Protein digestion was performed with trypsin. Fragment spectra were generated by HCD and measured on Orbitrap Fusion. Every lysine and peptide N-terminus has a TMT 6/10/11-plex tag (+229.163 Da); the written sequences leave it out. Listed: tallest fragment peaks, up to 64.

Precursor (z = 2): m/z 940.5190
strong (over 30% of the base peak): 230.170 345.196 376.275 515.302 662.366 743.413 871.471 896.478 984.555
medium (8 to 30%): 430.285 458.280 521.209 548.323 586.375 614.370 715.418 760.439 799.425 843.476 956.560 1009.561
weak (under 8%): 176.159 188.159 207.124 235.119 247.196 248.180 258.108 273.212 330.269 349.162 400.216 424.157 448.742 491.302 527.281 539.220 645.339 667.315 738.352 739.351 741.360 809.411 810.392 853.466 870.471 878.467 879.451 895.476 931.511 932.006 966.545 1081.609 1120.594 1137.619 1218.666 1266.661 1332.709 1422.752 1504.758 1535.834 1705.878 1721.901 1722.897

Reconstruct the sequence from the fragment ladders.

At charge 2+, a precursor m/z of 940.5190 gives a neutral mass of 1879.023 Da.

y ions read from the C-terminal end; the starting point is water plus a proton (19.018):
y1 376.275: +357.257 = K(+229.16)
y2 491.302: +115.027 = D
y3 548.323: +57.021 = G
y4 662.366: +114.043 = N
y5 799.425: +137.059 = H
y6 896.478: +97.053 = P
y7 1009.561: +113.083 = L/I
y8 1137.619: +128.058 = Q
y9 1266.661: +129.042 = E
y ion 1422.752: +156.091 = a gap (could be R, or G + V, in either order)
y ion 1535.834: +113.082 = L/I
Taking the last y ion from MH+ leaves 344.20 = D with the terminal +229.16

b ions: N-terminus first, starting mass one proton (1.007):
b1 345.196: +344.189 = D with the terminal +229.16
b2 458.280: +113.084 = L/I
b3 515.302: +57.022 = G
b4 614.370: +99.068 = V
b5 743.413: +129.043 = E
b6 871.471: +128.058 = Q
b7 984.555: +113.084 = L/I
b8 1081.609: +97.054 = P
b9 1218.666: +137.057 = H
b10 1332.709: +114.043 = N
b12 1504.758: +172.049 = a gap (could be D + G, in either order)
Gap from the last b ion to MH+ - H2O: 357.26 = K(+229.16)

The peptide matched here is DIGVEQLPHNGDK; its mass is calculated as 1879.021 Da. The masses do not tell L from I, so that choice is not read from the ladders.

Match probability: 99%
Annotated peaks: [(207.12, "internal-PH-CO"), (230.17, "whole tag"), (235.12, "internal-PH"), (258.11, "internal-EQ"), (345.20, "b1"), (349.16, "internal-PHN"), (376.28, "y1"), (424.16, "internal-HNGD"), (430.29, "a2"), (448.74, "y6++"), (458.28, "b2"), (491.30, "y2"), (515.30, "b3"), (521.21, "internal-PHNGD"), (548.32, "y3"), (586.38, "a4"), (614.37, "b4"), (645.34, "y4-NH3"), (662.37, "y4"), (715.42, "a5"), (743.41, "b5"), (799.43, "y5"), (843.48, "a6"), (853.47, "b6-H2O"), (871.47, "b6"), (878.47, "y6-H2O"), (879.45, "y6-NH3"), (896.48, "y6"), (931.51, "precursor-H2O++"), (932.01, "precursor-NH3++"), (956.56, "a7"), (966.55, "b7-H2O"), (984.56, "b7"), (1009.56, "y7"), (1081.61, "b8"), (1120.59, "y8-NH3"), (1137.62, "y8"), (1218.67, "b9"), (1266.66, "y9"), (1332.71, "b10"), (1422.75, "y11"), (1504.76, "b12"), (1535.83, "y12")]